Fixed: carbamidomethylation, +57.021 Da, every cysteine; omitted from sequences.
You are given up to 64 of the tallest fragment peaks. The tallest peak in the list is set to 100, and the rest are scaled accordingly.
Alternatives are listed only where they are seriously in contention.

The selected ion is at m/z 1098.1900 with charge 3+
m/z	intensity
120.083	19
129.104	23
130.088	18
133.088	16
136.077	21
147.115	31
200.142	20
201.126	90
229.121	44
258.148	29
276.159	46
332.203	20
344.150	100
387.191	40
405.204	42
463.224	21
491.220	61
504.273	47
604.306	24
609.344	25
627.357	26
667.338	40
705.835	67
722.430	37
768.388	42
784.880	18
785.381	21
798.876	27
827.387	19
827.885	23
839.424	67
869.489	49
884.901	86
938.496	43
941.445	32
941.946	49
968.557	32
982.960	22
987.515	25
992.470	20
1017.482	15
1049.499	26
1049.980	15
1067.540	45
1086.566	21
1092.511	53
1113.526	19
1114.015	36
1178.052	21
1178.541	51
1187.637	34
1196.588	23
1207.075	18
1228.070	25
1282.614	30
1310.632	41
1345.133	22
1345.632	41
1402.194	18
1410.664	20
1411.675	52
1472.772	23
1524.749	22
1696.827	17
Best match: DIDFLFEHQHQWGDLTNEEVATYVEEK [0.99]
Chemical formula: C148H210N36O50 | Cleavages seen: 23 of 26 | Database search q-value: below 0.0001 | Precursor neutral mass: 3291.548 Da | Stretches of unproven order: D1-I2, F6-E7, Q9-H10
Marked peaks:
147.115 → y1
276.159 → y2
405.204 → y3
504.273 → y4
667.338 → y5
768.388 → y6
839.424 → y7
938.496 → y8
1067.540 → y9
1196.588 → y10
1310.632 → y11
1411.675 → y12
1696.827 → y15
941.946 → y16++
1207.075 → y20++
1345.133 → y22++
229.121 → b2
344.150 → b3
491.220 → b4
604.306 → b5
1017.482 → b8
1282.614 → b10
1410.664 → b11
705.835 → b11++
798.876 → b12++
827.387 → b13++
884.901 → b14++
941.445 → b15++
129.104 → y1-H2O
130.088 → y1-NH3
258.148 → y2-H2O
387.191 → y3-H2O
982.960 → b16-H2O++
201.126 → a2
463.224 → a4
1092.511 → prec-NH3+++
120.083 → immonium F
136.077 → immonium Y
827.885 → b13++ 13C
1345.632 → y22++ 13C
Probable second peptide in the scan: FAIMNM(+15.99)DGLTVDEIDLTGPK (2+), giving b3 332.203, y9 987.515, y11 1187.637, y14 1472.772

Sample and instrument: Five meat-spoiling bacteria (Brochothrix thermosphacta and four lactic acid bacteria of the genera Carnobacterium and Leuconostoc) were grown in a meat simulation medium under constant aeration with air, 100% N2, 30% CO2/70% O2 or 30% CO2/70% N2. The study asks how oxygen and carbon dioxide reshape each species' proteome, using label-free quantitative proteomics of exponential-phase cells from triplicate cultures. Recorded for this sample: material: bacterial cells; medium: meat simulation medium; time: exponential growth phase. enzyme=trypsin. How were the spectra acquired? On Q Exactive HF-X, using HCD.